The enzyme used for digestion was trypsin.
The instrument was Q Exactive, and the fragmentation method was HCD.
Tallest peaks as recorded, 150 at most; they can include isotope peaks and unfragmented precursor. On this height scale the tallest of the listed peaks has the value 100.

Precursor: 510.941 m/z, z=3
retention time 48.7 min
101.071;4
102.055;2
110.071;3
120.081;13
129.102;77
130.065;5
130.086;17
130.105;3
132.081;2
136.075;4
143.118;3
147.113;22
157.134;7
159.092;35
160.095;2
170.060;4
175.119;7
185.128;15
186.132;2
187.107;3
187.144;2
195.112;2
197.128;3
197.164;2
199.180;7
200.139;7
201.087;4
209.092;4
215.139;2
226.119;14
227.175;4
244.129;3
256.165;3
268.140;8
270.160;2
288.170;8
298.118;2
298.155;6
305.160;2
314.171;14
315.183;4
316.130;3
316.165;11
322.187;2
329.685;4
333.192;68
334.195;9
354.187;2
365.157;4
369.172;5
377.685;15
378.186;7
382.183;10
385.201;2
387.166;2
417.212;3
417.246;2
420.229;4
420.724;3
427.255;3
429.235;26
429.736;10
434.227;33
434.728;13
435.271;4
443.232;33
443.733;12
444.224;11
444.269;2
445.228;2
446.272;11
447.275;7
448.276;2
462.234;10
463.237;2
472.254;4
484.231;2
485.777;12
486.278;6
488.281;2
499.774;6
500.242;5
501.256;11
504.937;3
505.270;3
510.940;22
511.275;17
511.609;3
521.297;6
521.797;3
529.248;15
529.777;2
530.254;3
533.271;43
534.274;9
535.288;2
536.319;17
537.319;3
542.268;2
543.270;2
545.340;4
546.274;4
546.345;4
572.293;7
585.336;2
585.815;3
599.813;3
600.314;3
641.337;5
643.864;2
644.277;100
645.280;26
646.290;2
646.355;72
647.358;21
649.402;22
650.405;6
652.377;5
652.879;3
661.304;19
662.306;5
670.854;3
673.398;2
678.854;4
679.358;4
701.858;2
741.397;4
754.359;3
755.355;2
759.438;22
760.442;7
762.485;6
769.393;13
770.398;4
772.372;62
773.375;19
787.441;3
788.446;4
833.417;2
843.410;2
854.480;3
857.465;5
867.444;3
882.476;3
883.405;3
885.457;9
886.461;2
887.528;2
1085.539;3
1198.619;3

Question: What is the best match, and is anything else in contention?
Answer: [Gln->pyro-Glu]-QRNFDKILAEWK
Match confidence: very strong

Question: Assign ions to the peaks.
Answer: 644.277: b5 | 129.102: y1-H2O | 646.355: y5 | 333.192: y2 | 772.372: b6 | 533.271: y4 | 159.092: imm(W) | 434.227: b7-H2O++ | 443.232: b7++ | 645.280: b5 13C | 147.113: y1 | 759.438: y6 | 510.940: prec+++ | 647.358: y5 13C | 773.375: b6 13C | 130.086: y1-NH3 | 511.275: prec+++ 13C | 377.685: b6-H2O++ | 529.248: b4 | 185.128: LA internal | 314.171: LAE internal | 434.728: b7-H2O++ 13C | 120.081: imm(F) | 443.733: b7++ 13C | 316.165: y2-NH3 | 501.256: a4 | 444.224: y3-H2O | 462.234: y3 | 382.183: b3 | 334.195: y2 13C | 534.274: y4 13C | 885.457: b7 | 268.140: b2 | 760.442: y6 13C | 199.180: IL-CO internal | 157.134: LA-CO internal | 378.186: b6-H2O++ 13C | 499.774: b8++ | 857.465: a7 | 227.175: IL internal | 101.071: imm(Q) | 365.157: b3-NH3 | 315.183: y2-H2O | 201.087: AE internal | 316.130: EW internal | 754.359: b6-H2O | 530.254: b4 13C | 511.609: prec+++ 13C2 | 244.129: DK internal | 130.105: y1-H2O 13C | 599.813: b10++ | 600.314: b10++ 13C | 504.937: prec-H2O+++ | 867.444: b7-H2O | 1198.619: b10 | 505.270: prec-H2O+++ 13C | 427.255: ILAE internal | 186.132: LA internal 13C | 160.095: imm(W) 13C | 102.055: imm(E) | 463.237: y3 13C | 387.166: AEW internal | 887.528: y7 | 445.228: y3-H2O 13C | 646.290: b5 13C2 | 354.187: a3 | 886.461: b7 13C | 535.288: b9++ | 298.118: EW-H2O internal | 444.269: y7++

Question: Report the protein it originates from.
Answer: Myosin-2 (MYH2, Q9UKX2), residues 1452 to 1463 (shared; other genes: 3).

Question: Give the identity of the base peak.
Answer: For m/z 644.277, the assignment is b5: the first 5 residues (QRNFD), charge 1+.